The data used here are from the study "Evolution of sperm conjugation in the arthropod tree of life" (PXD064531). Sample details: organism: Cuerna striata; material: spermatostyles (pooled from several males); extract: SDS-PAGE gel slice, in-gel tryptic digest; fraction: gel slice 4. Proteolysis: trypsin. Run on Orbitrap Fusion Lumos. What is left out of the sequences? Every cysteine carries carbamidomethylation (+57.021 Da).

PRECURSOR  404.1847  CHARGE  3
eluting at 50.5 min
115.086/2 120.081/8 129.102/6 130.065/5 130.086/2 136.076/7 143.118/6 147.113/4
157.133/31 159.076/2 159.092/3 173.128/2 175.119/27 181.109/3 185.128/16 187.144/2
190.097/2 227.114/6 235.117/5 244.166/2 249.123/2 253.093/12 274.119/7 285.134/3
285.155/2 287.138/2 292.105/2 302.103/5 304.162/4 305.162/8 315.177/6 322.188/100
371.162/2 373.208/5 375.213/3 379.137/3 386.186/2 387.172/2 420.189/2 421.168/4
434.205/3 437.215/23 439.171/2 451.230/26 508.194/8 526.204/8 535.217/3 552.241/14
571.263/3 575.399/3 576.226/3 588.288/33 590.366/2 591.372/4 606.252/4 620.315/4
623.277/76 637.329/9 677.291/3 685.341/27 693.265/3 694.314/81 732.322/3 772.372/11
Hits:
1. HDWSPHFER (0.99)
PTMs: none
Mass error: +0.6 ppm
Cleavages seen: 7 of 8
Order taken from the database: H1-D2
Fragment ions: {"120.081": "imm F", "159.092": "imm W", "175.119": "y1", "253.093": "b2", "287.138": "y2-NH3", "304.162": "y2", "434.205": "y3-NH3", "439.171": "b3", "451.230": "y3", "508.194": "b4-H2O", "526.204": "b4", "571.263": "y4-NH3", "588.288": "y4", "685.341": "y5", "772.372": "y6"}